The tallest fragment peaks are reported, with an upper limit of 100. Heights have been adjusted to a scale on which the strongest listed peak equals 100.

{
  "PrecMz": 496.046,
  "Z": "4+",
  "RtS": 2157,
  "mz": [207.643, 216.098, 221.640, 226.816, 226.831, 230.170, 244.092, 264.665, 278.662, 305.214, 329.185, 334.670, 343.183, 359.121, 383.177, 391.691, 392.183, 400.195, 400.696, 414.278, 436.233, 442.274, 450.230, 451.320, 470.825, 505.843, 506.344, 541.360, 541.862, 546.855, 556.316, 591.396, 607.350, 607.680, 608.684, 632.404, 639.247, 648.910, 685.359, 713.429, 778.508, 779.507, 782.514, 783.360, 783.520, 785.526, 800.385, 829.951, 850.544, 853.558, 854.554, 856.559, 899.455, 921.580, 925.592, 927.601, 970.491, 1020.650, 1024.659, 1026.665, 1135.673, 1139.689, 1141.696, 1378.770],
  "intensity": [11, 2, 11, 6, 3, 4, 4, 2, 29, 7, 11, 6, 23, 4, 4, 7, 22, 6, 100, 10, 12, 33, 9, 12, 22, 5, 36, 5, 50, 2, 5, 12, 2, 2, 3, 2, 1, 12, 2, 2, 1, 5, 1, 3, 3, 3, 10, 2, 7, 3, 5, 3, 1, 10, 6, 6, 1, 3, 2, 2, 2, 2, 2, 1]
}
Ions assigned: {"451.32": "y1", "470.83": "y3++", "506.34": "y4++", "541.86": "y5++", "591.40": "y6++", "648.91": "y7++", "713.43": "y8++", "442.27": "b1", "221.64": "b1++", "556.32": "b2", "278.66": "b2++", "685.36": "b3", "343.18": "b3++", "800.39": "b4", "400.70": "b4++", "899.46": "b5", "450.23": "b5++", "970.49": "b6", "334.67": "b3-NH3++", "783.36": "b4-NH3", "391.69": "b4-H2O++", "392.18": "b4-NH3++", "414.28": "a1", "216.10": "int(NE-CO)", "244.09": "int(NE)", "359.12": "int(NED)", "632.40": "int(AAGK[+304.2071])", "305.21": "tag ion"}
Candidate: [+304.2071]-HNEDVAAGK[+304.2071]K[+304.2071] (confident)
Formula: C68[13C]21H148N18[15N]6O25 | Intensity explained: 75% | Protein match: Electron transfer flavoprotein-ubiquinone oxidoreductase (etf-QO, Q6MPB3) | Species: Bdellovibrio bacteriovorus

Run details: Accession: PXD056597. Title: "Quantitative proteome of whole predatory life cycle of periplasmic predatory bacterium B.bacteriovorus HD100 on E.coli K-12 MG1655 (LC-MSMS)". Organism of origin: Bdellovibrio bacteriovorus HD100. Experimental condition: strain: HD100 and K-12 MG1655; material: cell pellet; genotype: wild type; medium: Ca/HEPES buffer. Digestion: trypsin. Spectrometer: Orbitrap Fusion Lumos.